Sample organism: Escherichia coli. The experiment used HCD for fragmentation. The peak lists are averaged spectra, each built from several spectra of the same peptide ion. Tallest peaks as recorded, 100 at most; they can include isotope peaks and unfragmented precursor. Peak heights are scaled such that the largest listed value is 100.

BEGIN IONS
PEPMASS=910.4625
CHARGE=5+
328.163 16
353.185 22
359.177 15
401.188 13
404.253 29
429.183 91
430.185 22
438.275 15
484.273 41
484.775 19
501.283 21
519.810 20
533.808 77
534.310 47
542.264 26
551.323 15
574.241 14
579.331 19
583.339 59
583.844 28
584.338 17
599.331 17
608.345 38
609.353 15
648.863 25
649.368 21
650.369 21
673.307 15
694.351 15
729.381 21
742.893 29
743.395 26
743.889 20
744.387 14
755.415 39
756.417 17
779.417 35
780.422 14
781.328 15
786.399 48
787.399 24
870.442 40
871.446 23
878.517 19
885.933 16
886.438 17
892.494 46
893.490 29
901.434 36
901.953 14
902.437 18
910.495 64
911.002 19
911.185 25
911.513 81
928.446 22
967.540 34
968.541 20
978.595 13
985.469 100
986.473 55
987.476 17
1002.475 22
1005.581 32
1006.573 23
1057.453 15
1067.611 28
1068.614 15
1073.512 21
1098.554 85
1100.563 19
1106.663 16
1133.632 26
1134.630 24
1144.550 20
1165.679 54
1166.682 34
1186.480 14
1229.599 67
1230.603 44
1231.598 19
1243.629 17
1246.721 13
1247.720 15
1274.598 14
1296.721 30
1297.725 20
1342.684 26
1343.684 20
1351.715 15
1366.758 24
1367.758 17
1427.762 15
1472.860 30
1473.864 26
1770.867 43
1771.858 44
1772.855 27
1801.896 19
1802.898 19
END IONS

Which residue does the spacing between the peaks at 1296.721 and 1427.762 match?
A difference of 131.041 is observed; it matches methionine (M), residue mass 131.040.

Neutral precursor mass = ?
4547.276 Da, calculated as (m/z − 1.00728) × 5.

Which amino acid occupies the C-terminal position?
Lysine, written K.

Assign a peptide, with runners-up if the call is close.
{"VTGQRPITNVVMMGMGEPLLNLNNVVPAMEIMLDDFGFGLSK": "99%"}

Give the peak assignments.
y4 404.253
y5 551.323
y6 608.345
y7 755.415
y8 870.442
y9 985.469
y10 1098.554
y11 1229.599
y12 1342.684
y16 1770.867
y16++ 885.933
b9 967.540
b9++ 484.273
b10++ 533.808
b11 1165.679
b11++ 583.339
b12 1296.721
b12++ 648.863
b13 1427.762
b14++ 742.893
b17 1801.896
internal-NNV 328.163
internal-PAME 429.183
internal-PLLN 438.275
internal-PAMEI 542.264
internal-PAMEIM 673.307
internal-PAME 13C 430.185
b9++ 13C 484.775
b10++ 13C 534.310
b11++ 13C 583.844
b11++ 13C2 584.338
y6 13C 609.353
b12++ 13C 649.368
b14++ 13C 743.395
b14++ 13C2 743.889
b14++ 13C3 744.387
y7 13C 756.417
y8 13C 871.446
y16++ 13C 886.438
b9 13C 968.541
y9 13C 986.473
y9 13C2 987.476
b11 13C 1166.682
y11 13C 1230.603
y11 13C2 1231.598
b12 13C 1297.725
y12 13C 1343.684
y16 13C 1771.858
y16 13C2 1772.855
b17 13C 1802.898

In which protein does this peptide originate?
Dual-specificity RNA methyltransferase RlmN (rlmN, P36979), residues 164 to 205.

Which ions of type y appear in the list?
y4, y5, y6, y7, y8, y9, y10, y11, y12 and y16.

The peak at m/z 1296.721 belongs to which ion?
That peak, m/z 1296.721, is b12: the first 12 residues (VTGQRPITNVVM), charge 1+.

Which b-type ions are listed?
b9, b10, b11, b12, b13, b14 and b17.